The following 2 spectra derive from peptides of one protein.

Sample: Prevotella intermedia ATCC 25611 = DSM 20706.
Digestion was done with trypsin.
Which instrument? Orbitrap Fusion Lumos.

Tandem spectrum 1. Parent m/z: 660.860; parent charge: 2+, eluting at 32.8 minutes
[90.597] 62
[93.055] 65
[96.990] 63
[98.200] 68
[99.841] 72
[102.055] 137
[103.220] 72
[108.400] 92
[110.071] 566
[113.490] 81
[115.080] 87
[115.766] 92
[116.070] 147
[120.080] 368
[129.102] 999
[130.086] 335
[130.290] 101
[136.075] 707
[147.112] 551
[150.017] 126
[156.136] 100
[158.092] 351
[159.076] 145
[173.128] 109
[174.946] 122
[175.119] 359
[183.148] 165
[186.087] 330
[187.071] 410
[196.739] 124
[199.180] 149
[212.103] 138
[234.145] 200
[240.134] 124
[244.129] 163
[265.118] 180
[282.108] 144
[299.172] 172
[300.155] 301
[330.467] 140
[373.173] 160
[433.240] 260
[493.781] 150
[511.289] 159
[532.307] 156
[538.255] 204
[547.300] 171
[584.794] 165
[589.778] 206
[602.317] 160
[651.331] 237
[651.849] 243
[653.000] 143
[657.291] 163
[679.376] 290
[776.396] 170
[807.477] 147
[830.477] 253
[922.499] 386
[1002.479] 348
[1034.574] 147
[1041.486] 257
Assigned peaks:
ion	m/z
y1	147.112
y2	234.145
y5	433.240
y6	532.307
y7	679.376
y8	807.477
y9	922.499
y10++	511.289
b2	187.071
b3	300.155
y1-H2O	129.102
y1-NH3	130.086
a2	159.076
precursor-H2O++	651.849
int(VGAA)	299.172
Imm-E	102.055
Imm-F	120.080
Best candidate: GELVDKFVGAASK
Confidence: very strong, 99%
Close rivals: -

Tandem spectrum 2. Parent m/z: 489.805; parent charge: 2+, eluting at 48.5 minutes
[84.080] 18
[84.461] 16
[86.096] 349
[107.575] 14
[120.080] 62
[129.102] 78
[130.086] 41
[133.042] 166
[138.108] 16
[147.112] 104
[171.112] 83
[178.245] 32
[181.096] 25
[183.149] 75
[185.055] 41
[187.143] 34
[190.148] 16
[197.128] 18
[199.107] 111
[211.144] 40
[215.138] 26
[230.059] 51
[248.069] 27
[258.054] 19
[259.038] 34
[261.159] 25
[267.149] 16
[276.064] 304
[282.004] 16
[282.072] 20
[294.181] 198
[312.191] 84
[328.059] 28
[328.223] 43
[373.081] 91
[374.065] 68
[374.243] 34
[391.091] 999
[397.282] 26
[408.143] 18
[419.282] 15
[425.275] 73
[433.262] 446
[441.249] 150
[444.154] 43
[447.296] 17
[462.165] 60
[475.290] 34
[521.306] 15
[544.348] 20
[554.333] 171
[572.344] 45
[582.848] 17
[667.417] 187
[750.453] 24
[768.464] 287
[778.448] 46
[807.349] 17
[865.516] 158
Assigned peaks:
ion	m/z
y1	147.112
y2	294.181
y3	441.249
y4	554.333
y5	667.417
y6	768.464
y7	865.516
y7++	433.262
b2	211.144
b3	312.191
b4	425.275
y1-H2O	129.102
y1-NH3	130.086
y6-H2O	750.453
a2	183.149
a4	397.282
int(PT-CO)	171.112
int(PT-H2O)	181.096
int(TI-CO)	187.143
int(TI-H2O)	197.128
int(PT)	199.107
int(TI)	215.138
int(LF)	261.159
int(TIL)	328.223
int(ILF)	374.243
int(TILF)	475.290
int(PTILF)	572.344
Imm-K-NH3	84.080
Imm-L/I	86.096
Imm-F	120.080
Best candidate: IPTILFFK
Confidence: very strong, 99%
Close rivals: -

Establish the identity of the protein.
Thioredoxin (trxA, A0A0H5B082).

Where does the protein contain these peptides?
IPTILFFK (72-79), GELVDKFVGAASK (81-93).

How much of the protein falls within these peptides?
21 of 104 residues, which is 20%.